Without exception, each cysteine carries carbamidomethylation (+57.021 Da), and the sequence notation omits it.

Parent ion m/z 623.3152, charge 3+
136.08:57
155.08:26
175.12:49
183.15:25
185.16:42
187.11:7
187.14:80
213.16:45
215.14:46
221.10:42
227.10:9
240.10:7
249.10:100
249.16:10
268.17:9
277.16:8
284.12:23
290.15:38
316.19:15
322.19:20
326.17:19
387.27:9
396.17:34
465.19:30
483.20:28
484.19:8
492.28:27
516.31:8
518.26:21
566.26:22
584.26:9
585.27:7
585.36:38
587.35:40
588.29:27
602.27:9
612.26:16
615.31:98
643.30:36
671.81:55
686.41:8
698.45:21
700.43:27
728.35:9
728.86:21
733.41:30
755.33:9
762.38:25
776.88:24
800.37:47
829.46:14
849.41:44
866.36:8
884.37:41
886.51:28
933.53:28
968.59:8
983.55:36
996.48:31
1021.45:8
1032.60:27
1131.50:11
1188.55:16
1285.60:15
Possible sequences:
1. TLTPLGPGPFSPDHEFR 0.99
Modifications: none; Elemental formula: C86H126N22O25; Calculated monoisotopic mass: 1866.9264 Da; Bond coverage: 11 of 16; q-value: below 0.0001; Protein match: Ephrin type-A receptor 1 (Epha1, Q60750); Position in protein: 519-535; Organism: Mus musculus
Assignments:
136.08:57 "unknown"
155.08:26 "unknown"
175.12:49 "y1+"
183.15:25 "unknown"
185.16:42 "unknown"
187.11:7 "unknown"
187.14:80 "a2+"
213.16:45 "unknown"
215.14:46 "b2+"
221.10:42 "unknown"
227.10:9 "unknown"
240.10:7 "unknown"
249.10:100 "unknown"
249.16:10 "unknown"
268.17:9 "internal PLG"
277.16:8 "unknown"
284.12:23 "unknown"
290.15:38 "unknown"
316.19:15 "b3+"
322.19:20 "y2+"
326.17:19 "unknown"
387.27:9 "unknown"
396.17:34 "unknown"
465.19:30 "unknown"
483.20:28 "unknown"
484.19:8 "unknown"
492.28:27 "unknown"
516.31:8 "unknown"
518.26:21 "y14+++"
566.26:22 "y9++"
584.26:9 "unknown"
585.27:7 "unknown"
585.36:38 "unknown"
587.35:40 "unknown"
588.29:27 "y4+"
602.27:9 "unknown"
612.26:16 "unknown"
615.31:98 "unknown"
643.30:36 "y11++"
671.81:55 "y12++"
686.41:8 "unknown"
698.45:21 "unknown"
700.43:27 "unknown"
728.35:9 "y13++"
728.86:21 "unknown"
733.41:30 "unknown"
755.33:9 "unknown"
762.38:25 "unknown"
776.88:24 "y14++"
800.37:47 "y6+"
829.46:14 "unknown"
849.41:44 "unknown"
866.36:8 "unknown"
884.37:41 "unknown"
886.51:28 "unknown"
933.53:28 "unknown"
968.59:8 "unknown"
983.55:36 "unknown"
996.48:31 "unknown"
1021.45:8 "unknown"
1032.60:27 "unknown"
1131.50:11 "y9+"
1188.55:16 "y10+"
1285.60:15 "y11+"

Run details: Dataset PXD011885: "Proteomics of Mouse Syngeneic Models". In terms of species, the sample is from Mus musculus. Ten commonly used mouse syngeneic tumor models were characterised by proteomics, alongside genomics and transcriptomics, to compare them with human tumors for immuno-oncology model selection. Cells grown in vitro and tumors grown in immunocompetent strain-matched mice were split into membrane-enriched and soluble fractions. These runs are membrane fractions, one per model. Experimental condition: strain: 4T1; tumor type: breast cancer; extract: membrane-enriched fraction. Digestion enzyme: trypsin. Run on Q Exactive, fragmented with HCD.